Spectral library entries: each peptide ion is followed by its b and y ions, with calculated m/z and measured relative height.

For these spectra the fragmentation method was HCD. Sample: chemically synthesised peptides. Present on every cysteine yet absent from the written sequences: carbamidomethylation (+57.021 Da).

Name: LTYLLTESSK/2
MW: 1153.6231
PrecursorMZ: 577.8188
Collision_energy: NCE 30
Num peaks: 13
147.113 29 y(1)
215.139 62 b(2)
234.145 7 y(2)
321.177 15 y(3)
378.202 18 b(3)
450.219 14 y(4)
470.753 8 y(8)++
491.286 8 b(4)
551.267 56 y(5)
664.351 96 y(6)
777.435 68 y(7)
940.499 100 y(8)
1041.546 28 y(9)

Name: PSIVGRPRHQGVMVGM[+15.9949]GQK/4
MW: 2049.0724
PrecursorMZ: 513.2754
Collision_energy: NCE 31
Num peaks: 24
147.113 25 y(1)
185.092 11 b(2)
275.171 2 y(2)
332.193 5 y(3)
383.683 2 y(7)++
395.892 7 b(11)+++
428.914 18 b(12)+++
472.594 12 b(13)+++
505.617 3 b(14)+++
524.624 7 b(15)+++
536.250 15 y(5)
584.975 9 y(16)+++
593.334 11 b(11)++
622.670 28 y(17)+++
635.318 14 y(6)
635.330 14 b(18)+++
642.868 24 b(12)++
651.680 100 y(18)+++
708.388 26 b(13)++
720.864 4 y(13)++
757.922 4 b(14)++
766.359 6 y(7)
786.433 12 b(15)++
888.461 3 b(17)++

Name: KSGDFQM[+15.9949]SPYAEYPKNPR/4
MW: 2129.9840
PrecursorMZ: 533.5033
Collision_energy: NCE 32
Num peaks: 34
137.081 1 b(3)++
175.119 5 y(1)
216.134 2 b(2)
257.658 1 y(4)++
268.129 1 b(5)++
272.172 11 y(2)
273.156 1 b(3)
306.185 10 y(5)++
332.158 25 b(6)++
386.215 8 y(3)
387.716 12 y(6)++
388.183 17 b(4)
405.676 22 b(7)++
412.212 35 y(10)+++
441.223 3 y(11)+++
449.192 3 b(8)++
452.238 3 y(7)++
487.756 24 y(8)++
490.234 1 y(12)+++
514.310 5 y(4)
535.251 21 b(5)
569.288 32 y(9)++
611.362 40 y(5)
617.814 100 y(10)++
661.330 33 y(11)++
663.310 27 b(6)
734.848 9 y(12)++
774.426 14 y(6)
810.345 4 b(7)
897.377 2 b(8)
903.468 9 y(7)
974.505 14 y(8)
1137.569 5 y(9)
1234.621 1 y(10)

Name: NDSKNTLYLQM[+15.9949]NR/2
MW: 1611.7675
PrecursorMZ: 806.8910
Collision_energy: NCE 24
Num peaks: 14
230.077 14 b(2)
445.204 17 b(4)
559.247 11 b(5)
564.256 22 y(4)
648.840 11 y(10)++
660.295 15 b(6)
677.340 27 y(5)
692.356 100 y(11)++
840.403 28 y(6)
936.442 12 b(8)
953.487 24 y(7)
1049.526 15 b(9)
1054.535 16 y(8)
1168.578 44 y(9)

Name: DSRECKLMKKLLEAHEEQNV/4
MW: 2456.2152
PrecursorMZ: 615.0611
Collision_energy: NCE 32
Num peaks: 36
118.086 50 y(1)
203.066 2 b(2)
232.129 17 y(2)
359.167 3 b(3)
388.671 6 b(6)++
426.222 2 b(10)+++
445.213 15 b(7)++
463.916 8 b(11)+++
488.210 10 b(4)
501.611 9 b(12)+++
510.734 8 b(8)++
544.625 4 b(13)+++
561.303 2 y(14)+++
568.304 3 b(14)+++
574.781 42 b(9)++
591.293 4 y(10)++
613.990 38 b(15)+++
638.829 29 b(10)++
648.241 8 b(5)
657.005 52 b(16)+++
657.345 55 y(16)+++
695.371 30 b(11)++
700.019 89 b(17)+++
700.359 94 y(17)+++
742.705 100 b(18)+++
751.913 15 b(12)++
780.719 44 b(19)+++
816.434 14 b(13)++
851.953 9 b(14)++
889.420 6 b(7)
920.482 12 b(15)++
985.003 5 b(16)++
985.514 13 y(16)++
1020.460 7 b(8)
1050.035 6 y(17)++
1148.555 4 b(9)

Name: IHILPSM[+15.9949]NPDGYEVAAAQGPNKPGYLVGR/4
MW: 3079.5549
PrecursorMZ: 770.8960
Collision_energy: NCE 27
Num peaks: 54
175.119 2 y(1)
232.140 3 y(2)
251.150 21 b(2)
287.689 1 b(5)++
331.205 3 b(6)++
331.209 3 y(3)
364.234 33 b(3)
404.723 3 b(7)++
429.239 1 y(12)+++
444.293 2 y(4)
461.744 4 b(8)++
477.318 41 b(4)
510.271 1 b(9)++
533.298 2 y(16)+++
550.814 8 y(10)++
567.784 3 b(10)++
574.371 2 b(5)
579.325 23 y(11)++
596.295 7 b(11)++
661.403 7 b(6)
677.827 9 b(12)++
678.873 27 y(13)++
714.391 57 y(14)++
720.367 47 y(21)+++
742.348 13 b(13)++
749.910 100 y(15)++
758.382 6 y(22)+++
761.430 22 y(7)
791.882 5 b(14)++
799.444 69 y(16)++
807.394 1 y(23)+++
808.439 17 b(7)
827.401 4 b(15)++
862.919 3 b(16)++
863.965 64 y(17)++
868.755 12 y(25)+++
889.525 2 y(8)
898.438 3 b(17)++
906.450 4 y(26)+++
917.458 1 b(26)+++
922.482 33 b(8)
945.497 15 y(18)++
974.008 43 y(19)++
1031.521 18 y(20)++
1080.048 42 y(21)++
1100.621 3 y(10)
1134.561 4 b(10)
1137.069 9 y(22)++
1157.643 6 y(11)
1191.583 7 b(11)
1285.701 3 y(12)
1354.646 3 b(12)
1356.738 3 y(13)
1483.689 2 b(13)

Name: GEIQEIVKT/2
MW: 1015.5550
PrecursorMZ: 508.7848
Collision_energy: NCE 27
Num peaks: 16
120.066 21 y(1)
187.071 63 b(2)
248.160 90 y(2)
300.155 23 b(3)
347.229 25 y(3)
359.211 5 y(6)++
415.753 46 y(7)++
428.214 7 b(4)
460.313 19 y(4)
557.257 20 b(5)
589.356 61 y(5)
670.341 28 b(6)
717.414 100 y(6)
769.409 37 b(7)
830.498 82 y(7)
897.504 1 b(8)

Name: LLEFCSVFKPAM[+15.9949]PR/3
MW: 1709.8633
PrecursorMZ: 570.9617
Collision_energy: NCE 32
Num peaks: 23
175.119 2 y(1)
227.175 32 b(2)
272.172 6 y(2)
294.152 2 y(5)++
356.218 4 b(3)
358.200 2 y(6)++
419.207 1 y(3)
431.734 2 y(7)++
481.268 2 y(8)++
490.244 1 y(4)
524.784 10 y(9)++
587.297 63 y(5)
604.799 27 y(10)++
646.839 8 b(11)++
678.334 46 y(11)++
715.392 21 y(6)
742.855 100 y(12)++
799.397 31 y(13)++
862.460 38 y(7)
961.529 7 y(8)
1048.561 12 y(9)
1208.591 4 y(10)
1355.660 1 y(11)

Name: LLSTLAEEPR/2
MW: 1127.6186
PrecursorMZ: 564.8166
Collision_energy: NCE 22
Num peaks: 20
175.119 1 y(1)
227.175 54 b(2)
272.172 14 y(2)
314.207 11 b(3)
357.693 2 y(6)++
401.214 9 y(3)
408.217 1 y(7)++
415.255 9 b(4)
451.733 12 y(8)++
508.275 5 y(9)++
528.339 15 b(5)
530.257 23 y(4)
599.376 5 b(6)
601.294 66 y(5)
714.378 20 y(6)
728.419 2 b(7)
815.426 17 y(7)
857.461 2 b(8)
902.458 100 y(8)
1015.542 4 y(9)

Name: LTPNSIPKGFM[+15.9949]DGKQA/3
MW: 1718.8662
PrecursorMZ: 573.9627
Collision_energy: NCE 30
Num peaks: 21
215.139 52 b(2)
218.114 20 y(2)
333.150 3 y(6)++
346.208 3 y(3)
403.230 16 y(4)
435.195 1 y(8)++
499.242 3 y(9)++
513.267 4 b(5)
518.257 12 y(5)
547.769 100 y(10)++
604.311 15 y(11)++
647.827 45 y(12)++
665.292 5 y(6)
704.848 52 y(13)++
751.887 4 b(14)++
753.375 79 y(14)++
803.898 3 y(15)++
869.382 8 y(8)
1094.530 30 y(10)
1207.614 2 y(11)
1294.646 2 y(12)

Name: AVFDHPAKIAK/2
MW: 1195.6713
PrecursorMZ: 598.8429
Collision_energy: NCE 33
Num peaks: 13
147.113 100 y(1)
171.113 66 b(2)
218.150 77 y(2)
314.213 7 y(6)++
331.234 29 y(3)
382.742 18 y(7)++
433.208 8 b(4)
440.256 9 y(8)++
459.329 20 y(4)
513.790 13 y(9)++
530.366 14 y(5)
563.324 7 y(10)++
570.267 46 b(5)